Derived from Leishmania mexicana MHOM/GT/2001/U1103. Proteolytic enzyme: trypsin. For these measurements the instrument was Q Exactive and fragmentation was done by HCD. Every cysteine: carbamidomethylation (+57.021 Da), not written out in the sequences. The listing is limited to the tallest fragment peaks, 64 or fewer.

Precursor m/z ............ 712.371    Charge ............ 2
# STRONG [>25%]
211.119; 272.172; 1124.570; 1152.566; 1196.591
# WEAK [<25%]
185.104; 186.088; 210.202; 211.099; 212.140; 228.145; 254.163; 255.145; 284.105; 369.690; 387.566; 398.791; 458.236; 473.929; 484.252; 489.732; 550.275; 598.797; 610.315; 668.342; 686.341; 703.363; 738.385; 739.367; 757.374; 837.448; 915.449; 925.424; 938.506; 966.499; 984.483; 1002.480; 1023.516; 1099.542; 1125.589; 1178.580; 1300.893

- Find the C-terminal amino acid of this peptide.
  Arginine, R.

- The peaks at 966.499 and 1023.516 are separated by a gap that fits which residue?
  Taking the difference yields 57.017, in agreement with glycine (G), residue mass 57.021.

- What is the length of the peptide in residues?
  The peptide has 14 residues.

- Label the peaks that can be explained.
  y2 272.172; b2-NH3 211.119; y12 1196.591; b12 1152.566; a12 1124.570; y2-NH3 255.145; b2 228.145; y4 458.236; y11 1099.542; y12^2 598.797; b10 966.499; y10 1002.480; y9 915.449; b8 738.385; b11 1023.516; a10 938.506; prec-H2O^2 703.363; y6-H2O 668.342; y7-H2O 739.367; y7 757.374; y6 686.341; y12-H2O 1178.580; y2-H2O 254.163; b9 837.448; y10-H2O 984.483; y11^2 550.275

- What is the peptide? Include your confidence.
  ARPPSGTAVEGEPR, 99%

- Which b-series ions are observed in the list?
  b2, b8, b9, b10, b11 and b12.

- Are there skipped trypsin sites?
  None.

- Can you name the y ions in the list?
  y2, y4, y6, y7, y9, y10, y11 and y12.

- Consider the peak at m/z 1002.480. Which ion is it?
  The ion observed at m/z 1002.480 is y10. It represents the last 10 residues (SGTAVEGEPR), charge 1+.